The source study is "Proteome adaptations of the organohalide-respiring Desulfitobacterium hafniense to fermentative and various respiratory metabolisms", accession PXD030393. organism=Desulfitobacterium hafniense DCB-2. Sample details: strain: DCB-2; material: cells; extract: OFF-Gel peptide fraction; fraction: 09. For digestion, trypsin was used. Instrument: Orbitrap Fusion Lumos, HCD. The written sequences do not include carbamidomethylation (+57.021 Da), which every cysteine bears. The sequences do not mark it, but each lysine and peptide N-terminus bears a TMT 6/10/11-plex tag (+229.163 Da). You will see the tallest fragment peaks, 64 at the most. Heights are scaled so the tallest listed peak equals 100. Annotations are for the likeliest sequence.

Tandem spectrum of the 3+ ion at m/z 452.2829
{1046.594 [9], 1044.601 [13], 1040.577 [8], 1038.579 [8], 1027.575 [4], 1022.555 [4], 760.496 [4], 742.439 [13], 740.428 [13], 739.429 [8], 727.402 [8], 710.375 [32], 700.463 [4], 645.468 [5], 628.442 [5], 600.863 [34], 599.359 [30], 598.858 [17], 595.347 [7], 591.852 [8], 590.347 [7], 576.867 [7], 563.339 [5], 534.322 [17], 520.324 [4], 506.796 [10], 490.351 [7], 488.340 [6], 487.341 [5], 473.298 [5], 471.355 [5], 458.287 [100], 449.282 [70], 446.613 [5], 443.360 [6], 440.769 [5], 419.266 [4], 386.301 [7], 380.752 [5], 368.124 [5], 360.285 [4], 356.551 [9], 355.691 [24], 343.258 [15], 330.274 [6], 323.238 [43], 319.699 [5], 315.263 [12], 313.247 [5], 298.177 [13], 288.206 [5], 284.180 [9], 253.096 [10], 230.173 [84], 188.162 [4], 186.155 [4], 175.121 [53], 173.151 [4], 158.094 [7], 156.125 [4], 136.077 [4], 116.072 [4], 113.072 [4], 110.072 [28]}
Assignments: {"175.121": "y1+", "288.206": "y2+", "645.468": "y3+", "323.238": "y3++", "760.496": "y4+", "380.752": "y4++", "449.282": "y5++", "506.796": "y6++", "343.258": "b1+", "458.287": "b2+", "595.347": "b3+", "298.177": "b3++", "710.375": "b4+", "355.691": "b4++", "534.322": "b5++", "158.094": "y1-NH3+", "628.442": "y3-NH3+", "440.769": "y5-NH3++", "315.263": "a1+", "446.613": "p-NH3+++", "253.096": "internal DH", "368.124": "internal DHD", "443.360": "internal KI-CO", "471.355": "internal KI", "473.298": "internal DK", "110.072": "H immonium", "230.173": "whole tag"}
Best match: IDHDKIR
Estimated confidence: very strong
Could also be: -
PTMs: only the fixed ones
Molecular formula: C54[13C]8H105N15[15N]2O16
Matched intensity: 66%
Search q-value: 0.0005
Species: Desulfitobacterium hafniense
Precursor neutral mass: 1353.827 Da